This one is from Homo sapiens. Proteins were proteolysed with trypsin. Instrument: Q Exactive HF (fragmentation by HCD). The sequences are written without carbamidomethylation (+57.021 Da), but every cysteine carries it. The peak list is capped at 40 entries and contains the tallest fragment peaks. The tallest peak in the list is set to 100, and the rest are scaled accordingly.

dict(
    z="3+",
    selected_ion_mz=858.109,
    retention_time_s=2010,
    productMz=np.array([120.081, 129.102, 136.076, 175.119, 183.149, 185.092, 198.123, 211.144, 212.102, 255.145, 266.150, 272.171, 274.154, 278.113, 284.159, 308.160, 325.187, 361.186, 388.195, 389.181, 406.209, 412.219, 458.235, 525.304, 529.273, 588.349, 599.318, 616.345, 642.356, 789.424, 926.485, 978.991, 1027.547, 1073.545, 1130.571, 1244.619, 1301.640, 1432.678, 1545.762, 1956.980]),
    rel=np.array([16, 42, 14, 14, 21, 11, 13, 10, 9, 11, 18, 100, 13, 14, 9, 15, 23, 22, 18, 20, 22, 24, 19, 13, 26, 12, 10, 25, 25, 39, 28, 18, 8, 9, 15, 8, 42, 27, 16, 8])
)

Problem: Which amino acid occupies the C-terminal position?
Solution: R, that is, arginine.

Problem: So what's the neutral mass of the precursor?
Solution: In daltons, 2571.305, from (m/z − 1.00728) × 3.

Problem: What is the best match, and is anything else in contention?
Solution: KYNPIPSVQLMGNGFHFLAGEPR
Confidence: 99%

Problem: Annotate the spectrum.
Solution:
175.119: y(1) +R
272.171: y(2) +P
458.235: y(4) +GE
529.273: y(5) +A
642.356: y(6) +L
789.424: y(7) +F
926.485: y(8) +H
1073.545: y(9) +F
1130.571: y(10) +G
1244.619: y(11) +N
1301.640: y(12) +G
1432.678: y(13) +M
1545.762: y(14) +L
1956.980: y(18)
978.991: y(18)^2+
406.209: b(3) +KYN
616.345: b(5) +PI
1027.547: b(9)
255.145: y(2)-NH3
274.154: b(2)-H2O
388.195: b(3)-H2O
389.181: b(3)-NH3
599.318: b(5)-NH3
588.349: a(5)
183.149: internal-PI-CO
185.092: internal-PS
211.144: internal-PI
212.102: internal-NP
266.150: internal-PSV-H2O
278.113: internal-YN
284.159: internal-PSV
325.187: internal-NPI
412.219: internal-PSVQ
525.304: internal-PSVQL
120.081: immonium F
136.076: immonium Y